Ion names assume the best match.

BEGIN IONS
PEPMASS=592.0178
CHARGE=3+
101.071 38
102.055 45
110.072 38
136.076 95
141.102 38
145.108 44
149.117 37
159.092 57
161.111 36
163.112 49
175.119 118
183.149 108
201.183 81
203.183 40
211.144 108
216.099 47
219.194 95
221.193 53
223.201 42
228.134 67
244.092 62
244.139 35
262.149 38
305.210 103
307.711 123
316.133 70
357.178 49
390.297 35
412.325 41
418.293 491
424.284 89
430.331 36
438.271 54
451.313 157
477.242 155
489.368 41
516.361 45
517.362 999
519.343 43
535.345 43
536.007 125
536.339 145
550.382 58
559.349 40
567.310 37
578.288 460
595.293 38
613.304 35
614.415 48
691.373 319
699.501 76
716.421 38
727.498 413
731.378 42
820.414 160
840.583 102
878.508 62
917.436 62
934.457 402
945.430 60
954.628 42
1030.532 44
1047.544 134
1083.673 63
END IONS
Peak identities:
  175.119 y(1)
  262.149 y(2)
  477.242 y(4)
  578.288 y(5)
  691.373 y(6)
  820.414 y(7)
  934.457 y(8)
  1047.544 y(9)
  418.293 b(1)
  517.362 b(2)
  614.415 b(3)
  727.498 b(4)
  840.583 b(5)
  954.628 b(6)
  1083.673 b(7)
  244.139 y(2)-H2O
  917.436 y(8)-NH3
  390.297 a(1)
  489.368 a(2)
  699.501 a(4)
  183.149 int. PI-CO
  211.144 int. PI
  216.099 int. SQ
  228.134 int. IN
  244.092 int. NE
  357.178 int. INE
  438.271 int. PIIN
  567.310 int. PIINE
  101.071 immonium Q
  102.055 immonium E
  305.210 intact tag
Ranking: {"[iTRAQ8plex]-LVPIINELTSQSR": "99%"}
Matched intensity: 71%
Bonds covered: 11 of 12
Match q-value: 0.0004
Protein: DNA-directed RNA polymerase III subunit RPC6 (PTTT1_LOCUS51710, A0A8J9T6X1)
Position in protein: 87-99
Stretches of unproven order: S10-Q11

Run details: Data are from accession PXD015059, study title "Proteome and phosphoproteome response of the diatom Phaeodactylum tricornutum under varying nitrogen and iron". This one is from Phaeodactylum tricornutum. Sample details: material: cells. The peptides result from digestion with trypsin. Analysis was carried out on LTQ Orbitrap Velos.